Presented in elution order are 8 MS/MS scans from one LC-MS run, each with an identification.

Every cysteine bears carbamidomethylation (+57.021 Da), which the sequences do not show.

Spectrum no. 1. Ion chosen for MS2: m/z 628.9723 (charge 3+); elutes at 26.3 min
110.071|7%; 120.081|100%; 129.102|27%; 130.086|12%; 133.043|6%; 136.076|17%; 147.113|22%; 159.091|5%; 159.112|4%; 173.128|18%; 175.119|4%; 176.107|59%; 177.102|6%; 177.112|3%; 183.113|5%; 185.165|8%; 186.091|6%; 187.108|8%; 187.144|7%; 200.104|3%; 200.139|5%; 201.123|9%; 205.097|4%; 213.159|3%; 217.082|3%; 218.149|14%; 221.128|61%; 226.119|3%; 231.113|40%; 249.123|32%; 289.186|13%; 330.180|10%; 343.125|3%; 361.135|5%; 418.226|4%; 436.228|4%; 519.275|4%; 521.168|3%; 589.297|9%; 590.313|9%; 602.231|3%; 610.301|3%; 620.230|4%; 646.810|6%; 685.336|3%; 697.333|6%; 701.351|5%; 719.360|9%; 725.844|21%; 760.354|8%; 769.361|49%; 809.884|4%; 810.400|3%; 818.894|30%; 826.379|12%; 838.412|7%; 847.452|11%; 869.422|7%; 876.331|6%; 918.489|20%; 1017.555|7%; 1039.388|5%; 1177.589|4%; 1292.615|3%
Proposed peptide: FTVSGTDCVAKEATEAAK [0.99]
PTMs: only the fixed ones
Calculated mass: 1883.8935 Da
Intensity explained: 74%
From protein: Alpha-2-HS-glycoprotein (AHSG, P02765)
Residues: 201-218
Taxon: Homo sapiens
Precursor neutral mass: 1883.895 Da
Order not fixed by the main ion series: none
Identified fragments: y1+ at 147.11 | y2+ at 218.15 | y3+ at 289.19 | y4+ at 418.23 | y5+ at 519.28 | y6+ at 590.31 | y7+ at 719.36 | y8+ at 847.45 | y9+ at 918.49 | y10+ at 1017.56 | y11+ at 1177.59 | y11++ at 589.30 | y12+ at 1292.62 | y12++ at 646.81 | y13++ at 697.33 | y14++ at 725.84 | y15++ at 769.36 | y16++ at 818.89 | y17++ at 869.42 | b2+ at 249.12 | y1-H2O+ at 129.10 | y1-NH3+ at 130.09 | y2-H2O+ at 200.14 | y2-NH3+ at 201.12 | y7-H2O+ at 701.35 | y15-H2O++ at 760.35 | y16-H2O++ at 809.88 | b2-H2O+ at 231.11 | b3-H2O+ at 330.18 | a2+ at 221.13 | int VS-CO at 159.11 | int VS at 187.11 | int TD at 217.08 | int SGTD at 361.14 | immonium F at 120.08 | immonium C(cam) at 133.04

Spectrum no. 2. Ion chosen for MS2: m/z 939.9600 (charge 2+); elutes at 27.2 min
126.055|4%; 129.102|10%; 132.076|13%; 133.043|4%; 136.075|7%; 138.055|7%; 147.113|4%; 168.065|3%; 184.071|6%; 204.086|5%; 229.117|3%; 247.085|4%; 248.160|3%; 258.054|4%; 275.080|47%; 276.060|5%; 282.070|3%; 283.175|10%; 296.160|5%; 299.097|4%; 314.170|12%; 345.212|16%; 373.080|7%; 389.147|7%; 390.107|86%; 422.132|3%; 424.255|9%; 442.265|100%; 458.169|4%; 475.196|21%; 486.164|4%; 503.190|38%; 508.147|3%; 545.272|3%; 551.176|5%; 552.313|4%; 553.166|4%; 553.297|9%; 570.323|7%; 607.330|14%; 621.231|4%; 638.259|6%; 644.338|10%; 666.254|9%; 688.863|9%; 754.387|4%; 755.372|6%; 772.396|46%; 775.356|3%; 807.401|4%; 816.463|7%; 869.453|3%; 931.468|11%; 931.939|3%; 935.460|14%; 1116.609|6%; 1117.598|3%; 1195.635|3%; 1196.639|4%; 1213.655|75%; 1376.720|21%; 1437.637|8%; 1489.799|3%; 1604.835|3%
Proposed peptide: NCDIYPGKDFVQPPTK [0.99]
PTMs: only the fixed ones
Calculated mass: 1877.8982 Da
Intensity explained: 76%
From protein: Kininogen-1 (KNG1, P01042)
Residues: 247-262
Taxon: Homo sapiens
Precursor neutral mass: 1877.905 Da
Order not fixed by the main ion series: N1-C2, G7-D9, F10-V11
Identified fragments: y1+ at 147.11 | y2+ at 248.16 | y3+ at 345.21 | y4+ at 442.27 | y5+ at 570.32 | y7+ at 816.46 | y10+ at 1116.61 | y11+ at 1213.66 | y11++ at 607.33 | y12+ at 1376.72 | y12++ at 688.86 | y13+ at 1489.80 | y14+ at 1604.84 | b2+ at 275.08 | b3+ at 390.11 | b4+ at 503.19 | b5+ at 666.25 | b12+ at 1437.64 | y1-H2O+ at 129.10 | y4-H2O+ at 424.26 | y5-H2O+ at 552.31 | y5-NH3+ at 553.30 | y11-H2O+ at 1195.64 | y11-NH3+ at 1196.64 | b2-NH3+ at 258.05 | b3-NH3+ at 373.08 | b4-NH3+ at 486.16 | a2+ at 247.09 | a4+ at 475.20 | a5+ at 638.26 | int DI at 229.12 | int PGK at 283.18 | int PPT at 296.16 | int CDI at 389.15 | int PGKDF at 545.27 | int PGKDFV at 644.34 | immonium C(cam) at 133.04 | immonium Y at 136.08

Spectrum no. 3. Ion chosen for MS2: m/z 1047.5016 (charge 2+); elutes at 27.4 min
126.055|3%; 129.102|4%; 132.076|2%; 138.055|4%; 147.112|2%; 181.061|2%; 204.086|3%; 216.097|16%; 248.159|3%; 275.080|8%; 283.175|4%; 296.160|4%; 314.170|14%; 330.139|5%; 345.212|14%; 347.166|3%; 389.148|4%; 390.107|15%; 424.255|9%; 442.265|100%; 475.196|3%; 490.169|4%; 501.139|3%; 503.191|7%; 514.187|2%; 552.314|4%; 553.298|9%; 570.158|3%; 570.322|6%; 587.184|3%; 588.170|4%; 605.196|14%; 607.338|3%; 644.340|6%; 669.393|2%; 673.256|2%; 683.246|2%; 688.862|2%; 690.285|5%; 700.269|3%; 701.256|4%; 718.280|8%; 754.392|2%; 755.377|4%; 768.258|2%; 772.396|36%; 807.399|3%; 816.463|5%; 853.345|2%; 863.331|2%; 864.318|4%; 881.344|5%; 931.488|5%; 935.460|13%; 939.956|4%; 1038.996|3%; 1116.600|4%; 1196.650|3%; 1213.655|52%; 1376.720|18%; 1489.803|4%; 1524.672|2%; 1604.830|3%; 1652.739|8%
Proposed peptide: SQNCDIYPGKDFVQPPTK [0.99]
PTMs: only the fixed ones
Calculated mass: 2092.9888 Da
Intensity explained: 78%
From protein: Kininogen-1 (KNG1, P01042)
Residues: 245-262
Taxon: Homo sapiens
Precursor neutral mass: 2092.989 Da
Order not fixed by the main ion series: S1-Q2, G9-K10
Identified fragments: y1+ at 147.11 | y2+ at 248.16 | y3+ at 345.21 | y4+ at 442.27 | y5+ at 570.32 | y6+ at 669.39 | y7+ at 816.46 | y8+ at 931.49 | y10+ at 1116.60 | y11+ at 1213.66 | y11++ at 607.34 | y12+ at 1376.72 | y12++ at 688.86 | y13+ at 1489.80 | y14+ at 1604.83 | y16++ at 939.96 | b2+ at 216.10 | b3+ at 330.14 | b4+ at 490.17 | b5+ at 605.20 | b6+ at 718.28 | b7+ at 881.34 | b13+ at 1524.67 | b14+ at 1652.74 | y1-H2O+ at 129.10 | y4-H2O+ at 424.26 | y5-H2O+ at 552.31 | y5-NH3+ at 553.30 | b5-H2O+ at 587.18 | b5-NH3+ at 588.17 | b6-H2O+ at 700.27 | b6-NH3+ at 701.26 | b7-H2O+ at 863.33 | b7-NH3+ at 864.32 | a6+ at 690.29 | a7+ at 853.35 | precursor-NH3++ at 1039.00 | int NC at 275.08 | int PGK at 283.18 | int PPT at 296.16 | int CDI at 389.15 | int NCD at 390.11 | int NCDI at 503.19 | int PGKDFV at 644.34

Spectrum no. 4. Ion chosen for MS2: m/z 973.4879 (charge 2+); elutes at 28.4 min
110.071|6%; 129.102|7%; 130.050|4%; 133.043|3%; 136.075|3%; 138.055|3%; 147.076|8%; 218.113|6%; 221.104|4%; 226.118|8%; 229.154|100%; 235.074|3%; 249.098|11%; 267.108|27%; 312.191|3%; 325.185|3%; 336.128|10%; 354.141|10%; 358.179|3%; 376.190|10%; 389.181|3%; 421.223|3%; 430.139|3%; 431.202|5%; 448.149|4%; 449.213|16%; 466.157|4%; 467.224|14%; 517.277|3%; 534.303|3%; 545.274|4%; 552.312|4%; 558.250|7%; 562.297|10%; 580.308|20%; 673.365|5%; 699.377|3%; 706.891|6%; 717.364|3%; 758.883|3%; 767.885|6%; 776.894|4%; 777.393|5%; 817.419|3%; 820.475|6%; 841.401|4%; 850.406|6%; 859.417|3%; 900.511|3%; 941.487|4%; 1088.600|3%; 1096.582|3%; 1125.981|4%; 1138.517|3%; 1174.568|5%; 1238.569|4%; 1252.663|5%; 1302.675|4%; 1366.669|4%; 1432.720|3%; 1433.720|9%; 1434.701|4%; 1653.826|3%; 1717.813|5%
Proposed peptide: EHSLIKPYQGVGSSSM[Oxidation]PL [0.99]
PTMs: oxidation on M16
Calculated mass: 1944.9615 Da
Intensity explained: 69%
From protein: Vesicular integral-membrane protein VIP36 (LMAN2, Q12907)
Residues: 57-74
Taxon: Homo sapiens
Precursor neutral mass: 1944.961 Da
Order not fixed by the main ion series: E1-H2, P7-Q9, G10-V11, G12-S15, P17-L18
Identified fragments: y2+ at 229.15 | y3+ at 376.19 | y9+ at 850.41 | y12+ at 1238.57 | y13+ at 1366.67 | b2+ at 267.11 | b3+ at 354.14 | b4+ at 467.22 | b5+ at 580.31 | b9+ at 1096.58 | b11+ at 1252.66 | b16+ at 1717.81 | b16++ at 859.42 | y3-CH4SO+ at 312.19 | y3-H2O+ at 358.18 | y12-CH4SO+ at 1174.57 | y13-CH4SO+ at 1302.68 | b2-H2O+ at 249.10 | b3-H2O+ at 336.13 | b4-H2O+ at 449.21 | b5-H2O+ at 562.30 | b15-H2O++ at 776.89 | b15-NH3++ at 777.39 | b16-CH4SO+ at 1653.83 | a5+ at 552.31 | precursor-CH4SO++ at 941.49 | int SM[Oxidation] at 235.07 | int PYQ at 389.18 | int KPYQ at 517.28 | int PYQGV at 545.27 | immonium H at 110.07 | immonium Y at 136.08

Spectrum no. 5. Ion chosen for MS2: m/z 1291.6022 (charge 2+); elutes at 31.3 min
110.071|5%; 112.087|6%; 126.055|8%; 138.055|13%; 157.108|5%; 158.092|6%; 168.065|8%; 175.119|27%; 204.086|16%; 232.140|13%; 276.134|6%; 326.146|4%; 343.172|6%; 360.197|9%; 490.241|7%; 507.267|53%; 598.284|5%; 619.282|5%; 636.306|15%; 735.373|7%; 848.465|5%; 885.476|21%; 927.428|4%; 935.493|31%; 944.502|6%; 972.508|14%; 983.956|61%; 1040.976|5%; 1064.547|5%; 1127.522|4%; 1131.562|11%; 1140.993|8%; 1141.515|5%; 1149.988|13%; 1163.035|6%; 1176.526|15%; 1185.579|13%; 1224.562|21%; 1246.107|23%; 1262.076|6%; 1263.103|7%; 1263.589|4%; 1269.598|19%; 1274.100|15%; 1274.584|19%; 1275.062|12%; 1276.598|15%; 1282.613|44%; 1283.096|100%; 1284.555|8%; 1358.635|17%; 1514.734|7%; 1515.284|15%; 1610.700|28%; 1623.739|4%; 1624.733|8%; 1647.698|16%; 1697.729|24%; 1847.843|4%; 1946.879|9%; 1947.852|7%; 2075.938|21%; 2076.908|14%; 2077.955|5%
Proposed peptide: GISAGTELRSPCECESLVEFQGR [0.99]
PTMs: only the fixed ones
Calculated mass: 2581.1901 Da
Intensity explained: 67%
From protein: Matrilin-4 (MATN4, O95460)
Residues: 570-592
Taxon: Homo sapiens
Precursor neutral mass: 2581.190 Da
Order not fixed by the main ion series: I2-S3, G5-E7, P11-E13
Identified fragments: y1+ at 175.12 | y2+ at 232.14 | y3+ at 360.20 | y4+ at 507.27 | y5+ at 636.31 | y6+ at 735.37 | y7+ at 848.47 | y8+ at 935.49 | y9+ at 1064.55 | y10+ at 1224.56 | y13+ at 1610.70 | y14+ at 1697.73 | y15++ at 927.43 | y16++ at 983.96 | y19++ at 1127.52 | y20++ at 1163.04 | y22++ at 1263.10 | b9+ at 885.48 | b10+ at 972.51 | b13+ at 1358.64 | b15+ at 1647.70 | b17+ at 1847.84 | b18+ at 1946.88 | b19+ at 2075.94 | y1-H2O+ at 157.11 | y1-NH3+ at 158.09 | y3-NH3+ at 343.17 | y4-NH3+ at 490.24 | y5-NH3+ at 619.28 | y17-H2O+ at 2077.96 | b7-H2O+ at 598.28 | precursor-H2O++ at 1282.61 | precursor-NH3++ at 1283.10 | int FQ at 276.13 | immonium R-NH3 at 112.09

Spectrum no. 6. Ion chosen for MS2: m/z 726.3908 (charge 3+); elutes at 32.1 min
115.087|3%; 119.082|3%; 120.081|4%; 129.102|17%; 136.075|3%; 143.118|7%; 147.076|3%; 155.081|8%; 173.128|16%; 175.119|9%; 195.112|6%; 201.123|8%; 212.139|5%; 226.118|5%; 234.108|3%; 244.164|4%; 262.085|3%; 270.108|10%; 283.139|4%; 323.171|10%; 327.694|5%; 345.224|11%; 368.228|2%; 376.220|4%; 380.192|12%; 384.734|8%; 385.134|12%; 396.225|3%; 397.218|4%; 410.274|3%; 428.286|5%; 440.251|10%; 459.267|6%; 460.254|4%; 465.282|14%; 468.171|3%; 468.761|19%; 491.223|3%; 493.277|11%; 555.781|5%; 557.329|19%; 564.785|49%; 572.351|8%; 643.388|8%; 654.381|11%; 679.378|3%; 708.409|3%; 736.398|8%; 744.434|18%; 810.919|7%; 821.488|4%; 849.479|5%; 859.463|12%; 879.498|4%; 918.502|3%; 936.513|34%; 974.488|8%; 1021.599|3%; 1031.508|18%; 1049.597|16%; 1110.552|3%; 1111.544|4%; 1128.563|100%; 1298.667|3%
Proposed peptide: SLKVEPPQGIPGDDTALNGIR [0.99]
PTMs: none
Calculated mass: 2176.1488 Da
Intensity explained: 81%
From protein: Vitelline membrane outer layer protein 1 homolog (VMO1, Q7Z5L0)
Residues: 63-83
Taxon: Homo sapiens
Precursor neutral mass: 2176.151 Da
Order not fixed by the main ion series: S1-L2, K3-V4, G19-I20
Identified fragments: y1+ at 175.12 | y3+ at 345.22 | y4+ at 459.27 | y5+ at 572.35 | y6+ at 643.39 | y7+ at 744.43 | y8+ at 859.46 | y9+ at 974.49 | y10+ at 1031.51 | y11+ at 1128.56 | y11++ at 564.79 | y13+ at 1298.67 | y16++ at 810.92 | b2+ at 201.12 | b4+ at 428.29 | b5+ at 557.33 | b6+ at 654.38 | b6++ at 327.69 | b7++ at 376.22 | b8+ at 879.50 | b8++ at 440.25 | b9+ at 936.51 | b9++ at 468.76 | b10+ at 1049.60 | y11-H2O+ at 1110.55 | y11-NH3+ at 1111.54 | y11-H2O++ at 555.78 | b4-H2O+ at 410.27 | b9-H2O+ at 918.50 | a2+ at 173.13 | a10+ at 1021.60 | int PG at 155.08 | int PP at 195.11 | int PQ at 226.12 | int PGD at 270.11 | int PQG at 283.14 | int PPQ at 323.17 | int PPQG at 380.19 | int PGDD at 385.13 | int PQGI at 396.23 | int PPQGI at 493.28

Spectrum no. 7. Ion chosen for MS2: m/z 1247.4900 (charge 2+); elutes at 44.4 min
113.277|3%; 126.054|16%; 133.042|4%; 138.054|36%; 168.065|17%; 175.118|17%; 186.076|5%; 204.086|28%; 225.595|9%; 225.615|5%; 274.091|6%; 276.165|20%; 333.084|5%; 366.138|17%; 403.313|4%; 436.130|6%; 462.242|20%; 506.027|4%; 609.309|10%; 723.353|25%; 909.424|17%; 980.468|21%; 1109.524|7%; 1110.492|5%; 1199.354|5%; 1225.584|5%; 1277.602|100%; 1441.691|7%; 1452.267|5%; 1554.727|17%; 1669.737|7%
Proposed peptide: GSMCGDGCN[Deamidated]GGYPAEAWNFWTR [0.98]
PTMs: deamidation on N9
Calculated mass: 2492.9573 Da
Intensity explained: 59%
From protein: Cathepsin B (CTSB, P07858)
Residues: 143-164
Taxon: Homo sapiens
Precursor neutral mass: 2492.965 Da
Order not fixed by the main ion series: G1-C4, G5-C8, N9-Y12, P13-A14
Identified fragments: y1+ at 175.12 | y2+ at 276.17 | y3+ at 462.24 | y4+ at 609.31 | y5+ at 723.35 | y6+ at 909.42 | y7+ at 980.47 | y8+ at 1109.52 | y10+ at 1277.60 | y14+ at 1669.74 | b4+ at 436.13 | b12-H2O+ at 1199.35 | int CGD at 333.08 | immonium C(cam) at 133.04

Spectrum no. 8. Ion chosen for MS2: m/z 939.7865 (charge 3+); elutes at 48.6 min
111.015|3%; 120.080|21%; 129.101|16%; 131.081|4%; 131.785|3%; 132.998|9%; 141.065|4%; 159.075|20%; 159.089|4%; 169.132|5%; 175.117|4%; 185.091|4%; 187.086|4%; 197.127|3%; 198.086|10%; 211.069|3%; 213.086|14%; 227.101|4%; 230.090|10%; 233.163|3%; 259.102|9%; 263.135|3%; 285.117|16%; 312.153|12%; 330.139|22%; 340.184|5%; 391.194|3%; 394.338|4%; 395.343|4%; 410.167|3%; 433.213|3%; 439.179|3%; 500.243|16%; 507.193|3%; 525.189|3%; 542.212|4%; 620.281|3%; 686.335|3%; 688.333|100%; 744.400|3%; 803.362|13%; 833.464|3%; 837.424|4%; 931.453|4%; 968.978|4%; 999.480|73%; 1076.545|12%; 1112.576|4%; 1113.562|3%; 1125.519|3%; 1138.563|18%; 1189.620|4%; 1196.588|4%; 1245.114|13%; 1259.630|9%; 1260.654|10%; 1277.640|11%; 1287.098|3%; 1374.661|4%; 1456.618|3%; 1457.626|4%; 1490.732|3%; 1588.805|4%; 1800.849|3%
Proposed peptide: ASGNPDPEITWFKDFLPVDPSASNGR [0.90]
PTMs: none
Calculated mass: 2816.3406 Da
Intensity explained: 69%
From protein: Receptor-type tyrosine-protein phosphatase S (PTPRS, Q13332)
Residues: 158-183
Taxon: Homo sapiens
Precursor neutral mass: 2816.338 Da
Order not fixed by the main ion series: A1-S2, G3-N4, P5-D6, P7-I9, T10-K13, F15-L16, P17-V18, P20-A22, S23-G25
Identified fragments: y1+ at 175.12 | y4+ at 433.21 | y7+ at 688.33 | y8+ at 803.36 | y10+ at 999.48 | y10++ at 500.24 | y12+ at 1259.63 | y13+ at 1374.66 | y17++ at 968.98 | y20++ at 1138.56 | b2+ at 159.08 | b4+ at 330.14 | b6+ at 542.21 | b2-H2O+ at 141.07 | b3-H2O+ at 198.09 | b5-NH3+ at 410.17 | b6-NH3+ at 525.19 | b16-H2O+ at 1800.85 | a2+ at 131.08 | int PV-CO at 169.13 | int PS at 185.09 | int PV at 197.13 | int PD at 213.09 | int PE at 227.10 | int SGN at 259.10 | int PVD at 312.15 | int PEI at 340.18 | int FKD at 391.19 | int PDPE at 439.18 | immonium F at 120.08 | immonium W at 159.09

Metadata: Species sampled: Homo sapiens. The sample: material: urine; clinical group: healthy; extract: protein fraction (ultrafiltration retentate, digested); fraction: fraction 6; method: LC-MS/MS, Q Exactive. Peptides were fragmented with HCD.